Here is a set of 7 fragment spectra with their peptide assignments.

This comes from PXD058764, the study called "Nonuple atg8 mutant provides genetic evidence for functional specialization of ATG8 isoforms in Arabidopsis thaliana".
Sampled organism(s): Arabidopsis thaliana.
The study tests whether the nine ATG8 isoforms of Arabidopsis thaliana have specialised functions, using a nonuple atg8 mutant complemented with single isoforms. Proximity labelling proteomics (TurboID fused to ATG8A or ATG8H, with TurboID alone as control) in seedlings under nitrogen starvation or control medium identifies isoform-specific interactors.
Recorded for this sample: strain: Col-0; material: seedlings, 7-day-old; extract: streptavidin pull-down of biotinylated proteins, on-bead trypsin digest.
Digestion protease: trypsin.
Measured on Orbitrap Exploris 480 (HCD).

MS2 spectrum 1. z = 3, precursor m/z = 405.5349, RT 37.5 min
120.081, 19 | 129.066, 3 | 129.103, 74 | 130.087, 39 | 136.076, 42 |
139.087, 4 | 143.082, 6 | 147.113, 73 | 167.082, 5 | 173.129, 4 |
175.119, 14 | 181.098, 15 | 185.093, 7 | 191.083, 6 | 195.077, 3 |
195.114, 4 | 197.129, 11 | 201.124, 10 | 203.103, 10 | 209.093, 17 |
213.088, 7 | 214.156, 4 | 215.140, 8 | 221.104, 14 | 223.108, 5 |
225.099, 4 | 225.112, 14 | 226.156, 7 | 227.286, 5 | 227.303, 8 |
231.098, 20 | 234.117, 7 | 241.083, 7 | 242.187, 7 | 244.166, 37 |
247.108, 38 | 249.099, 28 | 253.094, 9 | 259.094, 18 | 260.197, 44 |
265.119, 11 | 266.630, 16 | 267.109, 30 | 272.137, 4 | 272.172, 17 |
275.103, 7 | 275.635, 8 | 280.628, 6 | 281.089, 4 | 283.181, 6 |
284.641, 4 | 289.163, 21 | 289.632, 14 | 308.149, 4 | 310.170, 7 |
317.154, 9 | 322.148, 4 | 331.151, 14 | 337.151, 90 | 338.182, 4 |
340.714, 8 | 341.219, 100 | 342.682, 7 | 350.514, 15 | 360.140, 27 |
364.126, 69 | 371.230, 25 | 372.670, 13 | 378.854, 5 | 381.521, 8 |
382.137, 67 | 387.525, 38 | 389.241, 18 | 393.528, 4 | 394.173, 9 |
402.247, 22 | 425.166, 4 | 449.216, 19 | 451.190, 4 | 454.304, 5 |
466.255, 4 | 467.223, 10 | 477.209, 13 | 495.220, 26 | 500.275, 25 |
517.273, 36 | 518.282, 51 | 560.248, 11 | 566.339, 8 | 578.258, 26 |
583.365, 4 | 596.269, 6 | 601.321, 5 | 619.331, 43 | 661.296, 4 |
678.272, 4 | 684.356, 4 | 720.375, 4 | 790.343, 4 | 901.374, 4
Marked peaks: y1 +K = 147.113, y2 +I = 260.197, y3 +E = 389.241, y4 +E = 518.282, y5 +T = 619.331, y5++ = 310.170, y6 +T = 720.375, b2 +EH = 267.109, b3 +D = 382.137, b4 +L = 495.220, b5 +T = 596.269, y1-H2O = 129.103, y1-NH3 = 130.087, y2-H2O = 242.187, y3-H2O = 371.230, y4-H2O = 500.275, y5-H2O = 601.321, b2-H2O = 249.099, b3-H2O = 364.126, b4-H2O = 477.209, b5-H2O = 578.258, b5-H2O++ = 289.632, a4 = 467.223, internal TEE = 360.140
Hits: {"EHDLTTEEIK": 0.99}

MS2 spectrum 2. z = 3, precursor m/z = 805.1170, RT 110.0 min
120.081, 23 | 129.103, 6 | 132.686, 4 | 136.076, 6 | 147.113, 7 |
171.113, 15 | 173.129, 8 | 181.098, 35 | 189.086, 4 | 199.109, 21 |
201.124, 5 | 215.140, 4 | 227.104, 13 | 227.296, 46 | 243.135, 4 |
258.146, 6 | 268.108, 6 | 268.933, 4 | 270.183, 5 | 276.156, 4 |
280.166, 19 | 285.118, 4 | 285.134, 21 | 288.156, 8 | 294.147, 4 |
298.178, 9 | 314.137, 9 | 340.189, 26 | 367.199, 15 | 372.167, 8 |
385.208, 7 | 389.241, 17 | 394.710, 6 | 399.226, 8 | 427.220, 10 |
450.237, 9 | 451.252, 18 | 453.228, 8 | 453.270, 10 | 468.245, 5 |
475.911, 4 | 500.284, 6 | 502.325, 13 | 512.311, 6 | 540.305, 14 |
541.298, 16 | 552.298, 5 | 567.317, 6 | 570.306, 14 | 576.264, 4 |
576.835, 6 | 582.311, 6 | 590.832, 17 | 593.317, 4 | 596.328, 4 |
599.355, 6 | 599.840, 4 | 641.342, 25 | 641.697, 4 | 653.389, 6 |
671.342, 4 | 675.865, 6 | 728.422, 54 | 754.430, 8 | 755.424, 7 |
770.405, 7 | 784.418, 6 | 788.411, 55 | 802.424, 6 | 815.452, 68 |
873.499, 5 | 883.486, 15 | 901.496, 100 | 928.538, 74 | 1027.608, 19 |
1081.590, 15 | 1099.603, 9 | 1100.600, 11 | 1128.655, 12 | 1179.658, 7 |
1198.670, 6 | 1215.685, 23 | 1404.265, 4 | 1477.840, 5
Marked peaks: y1 +K = 147.113, y2 +E = 276.156, y3 +I = 389.241, y4 +I = 502.325, y6 +PE = 728.422, y7 +S = 815.452, y8 +L = 928.538, y9 +V = 1027.608, y10 +T = 1128.655, y11 +S = 1215.685, b2 +FH = 285.134, b3 +S = 372.167, b5 +VV = 570.306, b6 +A = 641.342, b7 +F = 788.411, b7++ = 394.710, b8 +L = 901.496, b8++ = 451.252, b10 +PT = 1099.603, b11 +V = 1198.670, b11++ = 599.840, y1-H2O = 129.103, y2-H2O = 258.146, y7-H2O++ = 399.226, b4-H2O = 453.228, b5-H2O = 552.298, b7-H2O = 770.405, b8-H2O = 883.486, b10-H2O = 1081.590, b10-H2O++ = 541.298, b11-H2O++ = 590.832, a8 = 873.499, internal VA = 171.113, internal TV-CO = 173.129, internal PT-H2O = 181.098, internal ST = 189.086, internal PT = 199.109, internal TV = 201.124, internal EI-CO = 215.140, internal PE = 227.104, internal EI = 243.135, internal VVA = 270.183, internal PTV-H2O = 280.166, internal TVS = 288.156, internal PTV = 298.178, internal SPE = 314.137, internal PEI = 340.189, internal PTVS = 385.208, internal LSPE = 427.220, internal PEII = 453.270, internal PEIIE = 582.311, imm(F) = 120.081, b10 isotope = 1100.600
Hits: {"FHSVVAFLPTVSTVLSPEIIEK": 0.99}

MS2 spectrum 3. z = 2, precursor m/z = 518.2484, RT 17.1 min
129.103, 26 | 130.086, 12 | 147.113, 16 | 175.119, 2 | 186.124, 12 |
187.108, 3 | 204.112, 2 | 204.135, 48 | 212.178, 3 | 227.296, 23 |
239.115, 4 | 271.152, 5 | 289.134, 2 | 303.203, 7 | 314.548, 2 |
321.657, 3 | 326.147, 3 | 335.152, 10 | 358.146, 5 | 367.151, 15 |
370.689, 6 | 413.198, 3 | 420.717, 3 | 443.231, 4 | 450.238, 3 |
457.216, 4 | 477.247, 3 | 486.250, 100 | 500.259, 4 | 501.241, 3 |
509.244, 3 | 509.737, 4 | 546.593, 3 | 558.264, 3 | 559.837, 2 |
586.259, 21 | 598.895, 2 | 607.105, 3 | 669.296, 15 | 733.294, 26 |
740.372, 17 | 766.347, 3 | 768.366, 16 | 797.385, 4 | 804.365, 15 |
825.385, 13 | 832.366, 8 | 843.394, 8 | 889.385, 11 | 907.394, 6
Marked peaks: y1 +K = 147.113, y2 +G = 204.135, y3 +V = 303.203, y4 +M[+15.9949] = 450.238, b3 +GGR = 271.152, b5 +GE = 457.216, b6 +E = 586.259, b7 +M[+15.9949] = 733.294, b7++ = 367.151, b8 +V = 832.366, b9 +G = 889.385, y1-H2O = 129.103, y1-NH3 = 130.086, y2-H2O = 186.124, y2-NH3 = 187.108, b7-CH4SO = 669.296, b7-H2O++ = 358.146, b8-CH4SO = 768.366, b9-CH4SO = 825.385, a6 = 558.264, a8 = 804.365, precursor-CH4SO++ = 486.250, precursor-H2O++ = 509.244, precursor-NH3++ = 509.737
Hits: {"GGRGEEM[+15.9949]VGK": 0.99}

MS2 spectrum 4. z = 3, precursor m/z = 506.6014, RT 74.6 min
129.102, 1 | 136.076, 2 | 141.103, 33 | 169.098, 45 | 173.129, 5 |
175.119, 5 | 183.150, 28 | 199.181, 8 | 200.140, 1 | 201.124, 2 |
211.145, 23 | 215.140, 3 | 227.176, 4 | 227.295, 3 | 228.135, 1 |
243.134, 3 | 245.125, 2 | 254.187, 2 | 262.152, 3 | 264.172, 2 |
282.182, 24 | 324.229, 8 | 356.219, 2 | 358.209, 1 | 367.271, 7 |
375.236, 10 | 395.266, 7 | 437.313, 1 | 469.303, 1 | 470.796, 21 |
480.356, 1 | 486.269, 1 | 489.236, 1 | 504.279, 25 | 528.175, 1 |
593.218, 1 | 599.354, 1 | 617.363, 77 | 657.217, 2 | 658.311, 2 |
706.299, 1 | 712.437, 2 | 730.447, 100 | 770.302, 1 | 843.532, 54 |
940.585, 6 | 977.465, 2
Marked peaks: y1 +R = 175.119, y6 = 658.311, y9 +GYV = 977.465, y9++ = 489.236, b2 +SL = 201.124, a2 = 173.129, imm(Y) = 136.076
Hits: {"SLLNLGYVHMSGAR": 0.90}

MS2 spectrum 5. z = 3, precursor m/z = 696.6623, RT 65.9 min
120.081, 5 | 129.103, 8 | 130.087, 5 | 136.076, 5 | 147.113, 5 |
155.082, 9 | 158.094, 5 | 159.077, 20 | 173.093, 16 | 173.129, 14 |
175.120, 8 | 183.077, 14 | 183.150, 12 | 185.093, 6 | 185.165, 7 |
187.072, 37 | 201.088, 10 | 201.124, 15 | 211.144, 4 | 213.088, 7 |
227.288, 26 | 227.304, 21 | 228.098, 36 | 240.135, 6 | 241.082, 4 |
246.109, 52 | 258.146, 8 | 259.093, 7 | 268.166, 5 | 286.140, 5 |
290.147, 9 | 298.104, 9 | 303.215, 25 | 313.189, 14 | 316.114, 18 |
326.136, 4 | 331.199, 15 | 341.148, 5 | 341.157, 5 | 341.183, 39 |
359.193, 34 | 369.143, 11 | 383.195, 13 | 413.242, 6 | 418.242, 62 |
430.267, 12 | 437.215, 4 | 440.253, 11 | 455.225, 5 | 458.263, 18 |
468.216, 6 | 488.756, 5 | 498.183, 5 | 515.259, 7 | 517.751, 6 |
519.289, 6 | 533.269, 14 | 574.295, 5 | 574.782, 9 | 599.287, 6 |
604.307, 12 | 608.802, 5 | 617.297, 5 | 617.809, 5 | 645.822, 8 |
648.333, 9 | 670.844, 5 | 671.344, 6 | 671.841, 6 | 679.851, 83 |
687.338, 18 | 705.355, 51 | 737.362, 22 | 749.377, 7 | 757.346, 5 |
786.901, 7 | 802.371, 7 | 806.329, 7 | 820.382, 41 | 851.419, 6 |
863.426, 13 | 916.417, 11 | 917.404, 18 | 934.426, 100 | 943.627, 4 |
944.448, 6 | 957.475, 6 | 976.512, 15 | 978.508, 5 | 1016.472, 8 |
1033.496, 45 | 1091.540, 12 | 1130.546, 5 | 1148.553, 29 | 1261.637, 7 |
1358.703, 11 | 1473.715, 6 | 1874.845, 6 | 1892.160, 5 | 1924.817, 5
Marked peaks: y1 +K = 147.113, y2 +R = 303.215, y4 +SE = 519.289, y5 +E = 648.333, y6 +T = 749.377, y7 +N = 863.426, y8 +L = 976.512, y8++ = 488.756, y9 +D = 1091.540, y10 +G = 1148.553, y10++ = 574.782, y11 +L = 1261.637, y12 +P = 1358.703, y12++ = 679.851, y13 +D = 1473.715, y13++ = 737.362, y14++ +V = 786.901, y15++ +E = 851.419, y17++ +GE = 944.448, b2 +EA = 201.088, y1-H2O = 129.103, y1-NH3 = 130.087, y10-H2O = 1130.546, y12-H2O++ = 670.844, y12-NH3++ = 671.344, b2-H2O = 183.077, b4-H2O = 369.143, b5-H2O = 498.183, b18-NH3 = 1924.817, a2 = 173.093, internal PLG = 268.166, internal LGD = 286.140, internal GEE-H2O = 298.104, internal GEE = 316.114, internal DPLG = 383.195, y12-NH3++ isotope = 671.841
Hits: {"EAGEEVDPLGDLNTESERK": 0.99}

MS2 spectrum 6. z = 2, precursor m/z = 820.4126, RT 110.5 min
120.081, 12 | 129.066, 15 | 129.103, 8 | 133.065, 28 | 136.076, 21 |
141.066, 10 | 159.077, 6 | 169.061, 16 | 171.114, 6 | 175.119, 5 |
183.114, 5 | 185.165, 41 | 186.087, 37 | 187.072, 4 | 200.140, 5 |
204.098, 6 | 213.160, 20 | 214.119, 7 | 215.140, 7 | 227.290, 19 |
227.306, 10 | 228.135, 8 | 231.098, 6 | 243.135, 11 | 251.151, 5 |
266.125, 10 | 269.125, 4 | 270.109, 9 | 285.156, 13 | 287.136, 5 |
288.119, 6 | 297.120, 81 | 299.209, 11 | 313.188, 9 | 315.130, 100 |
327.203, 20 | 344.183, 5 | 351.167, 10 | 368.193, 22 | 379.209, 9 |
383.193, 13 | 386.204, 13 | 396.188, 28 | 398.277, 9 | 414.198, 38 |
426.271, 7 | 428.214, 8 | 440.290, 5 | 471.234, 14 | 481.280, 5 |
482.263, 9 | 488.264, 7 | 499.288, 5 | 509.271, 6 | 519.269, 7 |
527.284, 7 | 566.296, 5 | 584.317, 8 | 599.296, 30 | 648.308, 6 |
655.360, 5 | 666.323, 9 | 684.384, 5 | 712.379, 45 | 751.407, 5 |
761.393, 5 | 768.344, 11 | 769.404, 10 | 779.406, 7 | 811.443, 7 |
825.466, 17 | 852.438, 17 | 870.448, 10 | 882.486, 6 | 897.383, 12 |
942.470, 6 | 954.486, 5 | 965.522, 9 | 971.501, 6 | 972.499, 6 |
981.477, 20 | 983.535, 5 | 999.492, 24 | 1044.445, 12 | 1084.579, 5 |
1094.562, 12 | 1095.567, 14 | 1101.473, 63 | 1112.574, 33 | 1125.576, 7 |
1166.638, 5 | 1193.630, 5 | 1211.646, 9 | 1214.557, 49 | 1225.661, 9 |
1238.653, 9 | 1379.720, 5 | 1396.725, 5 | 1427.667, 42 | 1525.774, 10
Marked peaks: y1 +R = 175.119, y6 = 768.344, y7 +E = 897.383, y8 +F = 1044.445, y9 +G = 1101.473, y10 +L = 1214.557, y13 +GGV = 1427.667, b2 +VI = 213.160, b4 +GG = 327.203, b5 +V = 426.271, y11-H2O++ = 648.308, a2 = 185.165, a4 = 299.209, a5 = 398.277, internal GGV = 214.119, internal IGG = 228.135, internal TEL = 344.183, imm(F) = 120.081
Hits: {"VIGGVLGFEC[+45.9877]TELTR": 0.99}

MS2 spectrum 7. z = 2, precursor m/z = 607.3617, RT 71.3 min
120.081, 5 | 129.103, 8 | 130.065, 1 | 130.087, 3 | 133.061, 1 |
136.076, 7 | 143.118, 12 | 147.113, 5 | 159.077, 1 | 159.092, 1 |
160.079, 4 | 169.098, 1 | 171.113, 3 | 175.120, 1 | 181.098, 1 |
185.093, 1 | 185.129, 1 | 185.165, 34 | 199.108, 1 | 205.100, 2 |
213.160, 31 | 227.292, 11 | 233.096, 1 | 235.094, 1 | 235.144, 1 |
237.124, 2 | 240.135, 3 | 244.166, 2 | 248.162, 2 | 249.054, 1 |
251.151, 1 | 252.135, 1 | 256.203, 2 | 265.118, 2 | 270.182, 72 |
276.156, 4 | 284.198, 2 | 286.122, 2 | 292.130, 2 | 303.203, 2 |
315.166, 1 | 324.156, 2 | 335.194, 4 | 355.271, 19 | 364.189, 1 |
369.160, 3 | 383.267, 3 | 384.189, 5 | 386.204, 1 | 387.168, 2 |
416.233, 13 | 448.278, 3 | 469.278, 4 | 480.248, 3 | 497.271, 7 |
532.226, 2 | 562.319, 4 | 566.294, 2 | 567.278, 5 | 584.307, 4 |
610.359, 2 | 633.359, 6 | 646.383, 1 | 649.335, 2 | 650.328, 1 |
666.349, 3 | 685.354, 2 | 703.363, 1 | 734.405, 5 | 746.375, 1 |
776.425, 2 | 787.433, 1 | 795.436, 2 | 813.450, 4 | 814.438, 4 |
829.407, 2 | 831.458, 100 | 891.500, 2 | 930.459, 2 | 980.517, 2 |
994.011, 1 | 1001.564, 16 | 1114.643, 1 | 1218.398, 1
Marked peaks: y1 +K = 147.113, y2 +T = 248.162, y3 +S = 335.194, y4 +L = 448.278, y5 +N = 562.319, y6 +A = 633.359, y7 +T = 734.405, y8 +P = 831.458, y8++ = 416.233, y10 +GI = 1001.564, y11 +L = 1114.643, b2 +VL = 213.160, b3 +G = 270.182, b4 +I = 383.267, y1-H2O = 129.103, y1-NH3 = 130.087, y8-H2O = 813.450, y8-NH3 = 814.438, a2 = 185.165, a4 = 355.271, internal LG-CO = 143.118, internal LG = 171.113, internal PT-H2O = 181.098, internal PT = 199.108, internal LGI = 284.198, internal NLS = 315.166, internal PTAN = 384.189, internal ANLS = 386.204, internal PTANL = 497.271, internal PTANLS = 584.307
Hits: {"VLGIPTANLSTK": 0.99}